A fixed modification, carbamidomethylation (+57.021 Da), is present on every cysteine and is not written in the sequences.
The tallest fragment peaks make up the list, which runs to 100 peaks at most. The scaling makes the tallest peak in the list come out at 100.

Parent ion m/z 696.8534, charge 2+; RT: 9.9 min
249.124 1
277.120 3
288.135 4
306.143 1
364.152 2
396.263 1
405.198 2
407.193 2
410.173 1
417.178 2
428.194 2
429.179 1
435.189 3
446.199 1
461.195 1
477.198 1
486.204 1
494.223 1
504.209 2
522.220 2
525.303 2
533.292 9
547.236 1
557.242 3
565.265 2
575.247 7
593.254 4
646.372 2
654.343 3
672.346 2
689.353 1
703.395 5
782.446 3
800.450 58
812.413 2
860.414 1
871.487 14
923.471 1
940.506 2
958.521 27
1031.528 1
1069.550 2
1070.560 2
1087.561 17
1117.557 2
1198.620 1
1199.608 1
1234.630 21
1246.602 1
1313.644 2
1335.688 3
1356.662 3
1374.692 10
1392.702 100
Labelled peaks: 249.124 -> int. TF, 277.120 -> int. FE, 288.135 -> b3-H2O, 306.143 -> b3, 364.152 -> int. FES, 396.263 -> int. PGIK, 405.198 -> y3, 407.193 -> a4, 417.178 -> b4-H2O, 435.189 -> b4, 494.223 -> a5, 504.209 -> b5-H2O, 522.220 -> b5, 525.303 -> int. PGIKE, 533.292 -> y4, 565.265 -> a6, 575.247 -> b6-H2O, 593.254 -> b6, 646.372 -> y5, 654.343 -> int. PGIKEE, 703.395 -> y6, 782.446 -> y7-H2O, 800.450 -> y7, 860.414 -> b9, 871.487 -> y8, 940.506 -> y9-H2O, 958.521 -> y9, 1069.550 -> y10-H2O, 1070.560 -> y10-H2O iso1, 1087.561 -> y10, 1117.557 -> b11, 1234.630 -> y11, 1246.602 -> b12, 1335.688 -> y12, 1392.702 -> p
Possible sequences:
- GTFESAPGIKEEK	99%
Elemental formula: C61H97N15O22
Theoretical neutral mass: 1391.6933 Da
Mass error: -0.7 ppm
Intensity explained: 89%
Bond coverage: 12 of 12
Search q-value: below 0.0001
Protein: G-protein coupled receptor-associated sorting protein 1 (Gprasp1, Q5U4C1)
Residues: 826-838
Species: Mus musculus

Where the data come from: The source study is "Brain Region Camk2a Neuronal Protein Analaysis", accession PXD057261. Organism: Mus musculus. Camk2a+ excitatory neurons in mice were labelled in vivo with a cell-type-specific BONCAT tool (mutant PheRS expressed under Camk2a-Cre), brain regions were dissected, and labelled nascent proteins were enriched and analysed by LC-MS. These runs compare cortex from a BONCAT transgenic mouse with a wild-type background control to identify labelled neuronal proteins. Conditions of this sample: extract: BONCAT-labelled protein enrichment (DBCO beads). Enzymatic digestion was performed using trypsin. MS used: timsTOF Pro.